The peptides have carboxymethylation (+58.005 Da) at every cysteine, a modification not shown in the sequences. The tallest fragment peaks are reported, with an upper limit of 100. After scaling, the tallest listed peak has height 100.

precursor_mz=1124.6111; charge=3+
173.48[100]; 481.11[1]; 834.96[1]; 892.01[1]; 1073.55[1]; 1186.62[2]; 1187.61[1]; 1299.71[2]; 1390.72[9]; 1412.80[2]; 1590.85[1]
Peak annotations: 1390.72 (y14); 1590.85 (y16); 1073.55 (b9); 1186.62 (b10); 1299.71 (b11); 1412.80 (b12); 834.96 (b14^2)
Peptide matches:
1) KFQVNNDNLLLLQQISLPAVPGEYSITATGK, probability 60%

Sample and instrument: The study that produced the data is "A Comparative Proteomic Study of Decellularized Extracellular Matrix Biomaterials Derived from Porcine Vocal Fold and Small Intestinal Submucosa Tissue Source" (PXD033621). The material is from Sus scrofa. Sample details: material: vocal fold; treatment: native (not decellularized). Protein cleavage by trypsin. Instrument used: Orbitrap Fusion.